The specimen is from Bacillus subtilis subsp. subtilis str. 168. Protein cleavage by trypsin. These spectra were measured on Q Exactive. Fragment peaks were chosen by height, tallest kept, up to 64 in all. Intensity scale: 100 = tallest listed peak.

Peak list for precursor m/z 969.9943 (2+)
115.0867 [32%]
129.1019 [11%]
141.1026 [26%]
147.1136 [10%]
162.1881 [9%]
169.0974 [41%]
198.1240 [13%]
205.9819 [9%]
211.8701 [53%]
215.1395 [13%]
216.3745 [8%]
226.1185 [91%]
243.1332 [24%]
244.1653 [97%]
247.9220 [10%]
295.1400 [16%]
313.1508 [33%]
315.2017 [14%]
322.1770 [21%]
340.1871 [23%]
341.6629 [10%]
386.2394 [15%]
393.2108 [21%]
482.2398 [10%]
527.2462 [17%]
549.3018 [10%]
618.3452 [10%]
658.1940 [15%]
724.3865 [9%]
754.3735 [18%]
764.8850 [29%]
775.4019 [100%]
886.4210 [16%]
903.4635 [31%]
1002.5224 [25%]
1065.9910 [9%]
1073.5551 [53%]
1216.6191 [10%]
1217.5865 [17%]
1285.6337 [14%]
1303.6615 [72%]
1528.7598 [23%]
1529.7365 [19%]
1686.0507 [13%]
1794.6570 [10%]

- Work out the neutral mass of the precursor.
  1937.974 Da; that is (m/z − 1.00728) times 2.

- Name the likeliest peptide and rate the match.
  {"ELPAPQSE[+14.0157]AVQPEYAAPK": "strong, 90%"}

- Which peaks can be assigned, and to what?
  129.1019 y1-H2O, 141.1026 internal PA-CO, 147.1136 y1, 169.0974 internal PA, 198.1240 internal PQ-CO, 215.1395 a2, 226.1185 internal PQ, 243.1332 b2, 244.1653 y2, 295.1400 internal PQS-H2O, 313.1508 internal PQS, 315.2017 y3, 322.1770 b3-H2O, 340.1871 b3, 386.2394 y4, 393.2108 b4-H2O, 527.2462 internal PQSE[+14.0157]A, 549.3018 y5, 764.8850 y14(2+), 775.4019 y7, 886.4210 y8-NH3, 903.4635 y8, 1002.5224 y9, 1073.5551 y10, 1216.6191 y11, 1285.6337 y12-H2O, 1303.6615 y12, 1528.7598 y14